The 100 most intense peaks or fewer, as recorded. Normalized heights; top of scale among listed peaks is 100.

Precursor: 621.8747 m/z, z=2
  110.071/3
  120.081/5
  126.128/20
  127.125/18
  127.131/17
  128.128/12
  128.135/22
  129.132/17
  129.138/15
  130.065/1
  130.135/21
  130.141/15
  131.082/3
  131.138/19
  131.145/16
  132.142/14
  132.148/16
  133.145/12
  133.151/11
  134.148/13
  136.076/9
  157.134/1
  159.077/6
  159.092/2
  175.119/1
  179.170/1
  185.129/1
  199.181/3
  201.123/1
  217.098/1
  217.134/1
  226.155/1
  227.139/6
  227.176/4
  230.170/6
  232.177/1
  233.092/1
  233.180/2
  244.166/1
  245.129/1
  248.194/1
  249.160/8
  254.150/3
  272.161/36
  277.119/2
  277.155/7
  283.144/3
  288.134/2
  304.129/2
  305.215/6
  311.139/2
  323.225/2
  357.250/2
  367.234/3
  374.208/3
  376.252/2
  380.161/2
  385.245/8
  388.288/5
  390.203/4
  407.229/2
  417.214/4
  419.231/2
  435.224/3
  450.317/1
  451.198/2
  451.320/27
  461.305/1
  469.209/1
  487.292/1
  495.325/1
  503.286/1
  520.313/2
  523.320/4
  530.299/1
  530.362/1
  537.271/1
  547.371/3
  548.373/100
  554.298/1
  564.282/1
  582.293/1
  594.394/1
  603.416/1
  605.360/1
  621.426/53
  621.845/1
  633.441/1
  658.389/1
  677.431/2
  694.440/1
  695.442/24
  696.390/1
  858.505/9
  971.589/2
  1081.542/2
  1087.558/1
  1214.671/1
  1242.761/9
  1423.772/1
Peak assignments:
  451.320 y(1)
  548.373 y(2)
  695.442 y(3)
  858.505 y(4)
  971.589 y(5)
  159.077 b(2)
  272.161 b(3)
  385.245 b(4)
  530.362 y(2)-H2O
  677.431 y(3)-H2O
  254.150 b(3)-H2O
  367.234 b(4)-H2O
  530.299 b(5)-H2O
  244.166 a(3)
  357.250 a(4)
  157.134 int(AI-CO)
  185.129 int(AI)
  199.181 int(IL-CO)
  217.134 int(FP-CO)
  227.176 int(IL)
  245.129 int(FP)
  249.160 int(LY-CO)
  277.155 int(LY)
  283.144 int(YF-CO)
  311.139 int(YF)
  120.081 imm(F)
  136.076 imm(Y)
  305.215 cleaved tag
  126.128 reporter ion
  127.125 reporter ion
  127.131 reporter ion
  128.128 reporter ion
  128.135 reporter ion
  129.132 reporter ion
  129.138 reporter ion
  130.135 reporter ion
  130.141 reporter ion
  131.138 reporter ion
  131.145 reporter ion
  132.142 reporter ion
  132.148 reporter ion
  133.145 reporter ion
  133.151 reporter ion
  134.148 reporter ion
Match: SAILYFPK[TMTpro]
Probability: 99%
Modifications: a TMTpro tag on K8; Calculated mass: 1241.7345 Da; Backbone bonds with an ion: 6 of 7; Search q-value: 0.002; Protein match: Alpha-1-antiproteinase (Serpina1, P17475); Protein positions: 301-308; Protein's organism: Rattus norvegicus

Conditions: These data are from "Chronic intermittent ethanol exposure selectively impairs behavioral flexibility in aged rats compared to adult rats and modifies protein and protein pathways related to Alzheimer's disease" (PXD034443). The biological source of the sample is Rattus norvegicus. Recorded for this sample: material: hippocampus; time: young adult (8 weeks old at start); tmt mix: ethanol gavage and water gavage rats; fraction: 10. The proteins had been digested by trypsin. Acquisition instrument: Q Exactive HF.